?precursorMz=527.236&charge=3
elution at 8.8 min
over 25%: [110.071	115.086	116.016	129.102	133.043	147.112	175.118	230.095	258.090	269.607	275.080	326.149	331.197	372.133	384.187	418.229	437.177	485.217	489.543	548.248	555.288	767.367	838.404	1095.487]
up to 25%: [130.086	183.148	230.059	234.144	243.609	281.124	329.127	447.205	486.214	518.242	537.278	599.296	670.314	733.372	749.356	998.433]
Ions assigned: {"147.112": "y1", "234.144": "y2", "331.197": "y3", "418.229": "y4", "555.288": "y5", "670.314": "y6", "767.367": "y7", "384.187": "y7++", "838.404": "y8", "998.433": "y9", "1095.487": "y10", "548.248": "y10++", "489.543": "y13+++", "485.217": "b4", "129.102": "y1-H2O", "130.086": "y1-NH3", "537.278": "y5-H2O", "749.356": "y7-H2O", "183.148": "a2", "230.095": "int PC(cam)-CO", "258.090": "int PC(cam)", "275.080": "int C(cam)N", "329.127": "int PC(cam)A", "372.133": "int PC(cam)N", "437.177": "int PDHS", "110.071": "imm H", "133.043": "imm C(cam)"}
Proposed sequence: LPC(cam)NPC(cam)APDHSPSK, 0.99
Mods: carbamidomethylation on C3 and carbamidomethylation on C6; Formula: C65H102N20O22S2; Calculated mass: 1578.6919 Da; Explained intensity: 77%; Backbone bonds with an ion: 11 of 13; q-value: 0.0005

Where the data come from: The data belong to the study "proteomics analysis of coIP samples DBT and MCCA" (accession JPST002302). Sample from Mus musculus. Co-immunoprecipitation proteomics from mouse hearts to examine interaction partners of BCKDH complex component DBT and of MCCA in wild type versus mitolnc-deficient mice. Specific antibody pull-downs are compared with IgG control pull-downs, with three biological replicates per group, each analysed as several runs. Experimental condition: treatment: anti-MCCA antibody pull-down. enzyme=trypsin. Mass spectrometer: Q Exactive. Fragmentation method: HCD.